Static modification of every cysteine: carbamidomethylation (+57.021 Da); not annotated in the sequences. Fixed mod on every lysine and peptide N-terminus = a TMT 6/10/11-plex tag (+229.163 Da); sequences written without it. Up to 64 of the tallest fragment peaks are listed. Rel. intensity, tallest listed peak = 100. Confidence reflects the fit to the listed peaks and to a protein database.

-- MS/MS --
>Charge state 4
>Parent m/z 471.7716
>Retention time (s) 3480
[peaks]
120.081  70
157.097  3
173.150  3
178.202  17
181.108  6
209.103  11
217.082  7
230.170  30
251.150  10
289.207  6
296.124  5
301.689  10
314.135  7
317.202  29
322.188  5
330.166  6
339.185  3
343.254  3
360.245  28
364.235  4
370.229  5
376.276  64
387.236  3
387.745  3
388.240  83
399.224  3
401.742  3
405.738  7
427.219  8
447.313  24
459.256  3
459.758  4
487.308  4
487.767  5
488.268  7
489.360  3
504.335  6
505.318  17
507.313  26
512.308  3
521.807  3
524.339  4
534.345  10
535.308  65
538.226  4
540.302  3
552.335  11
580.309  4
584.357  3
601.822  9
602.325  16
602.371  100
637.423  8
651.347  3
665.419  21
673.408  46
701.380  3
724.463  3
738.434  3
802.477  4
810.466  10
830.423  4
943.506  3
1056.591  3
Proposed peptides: {"SAFPSEILHAPEK": 0.99}
Mods: only the fixed ones
Formula: C81[13C]8H140N18[15N]2O24
Calculated monoisotopic mass: 1883.0558 Da
Precursor mass error: +0.8 ppm
Intensity explained: 78%
Bonds covered: 8 of 12
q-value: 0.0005
Source protein: Epoxide hydrolase 1 (Ephx1, Q9D379)
Protein positions: 399-411
Organism: Mus musculus
Cleavage: one end was not made by the enzyme
Fragment matches: 120.081 imm(F) | 181.108 int. HA-CO | 209.103 int. HA | 217.082 int. SE | 230.170 whole tag | 251.150 int. LH | 289.207 a(1) | 296.124 int. PSE-H2O | 301.689 y(3)++ | 314.135 int. PSE | 317.202 b(1) | 322.188 int. LHA | 330.166 int. SEI | 360.245 a(2) | 364.235 int. ILH | 370.229 b(2)-H2O | 376.276 y(1) | 388.240 b(2) | 405.738 y(5)++ | 427.219 int. PSEI | 487.308 y(2)-H2O | 505.318 y(2) | 507.313 a(3) | 535.308 b(3) | 540.302 int. PSEIL | 584.357 y(3)-H2O | 602.371 y(3) | 673.408 y(4) | 701.380 b(5)-H2O | 810.466 y(5) | 830.423 b(6)-H2O | 943.506 b(7)-H2O | 1056.591 b(8)-H2O

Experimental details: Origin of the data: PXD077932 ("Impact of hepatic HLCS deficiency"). organism=Mus musculus. Experimental condition: run type: fraction series; material: liver; genotype: Hlcs floxed; time: 24 h fasted; tmt mix: eGFP-injected control and iCre-injected Hlcs liver knockout; fraction: 6. Enzyme: trypsin. Fragmentation by HCD; spectra measured on Orbitrap Fusion Lumos.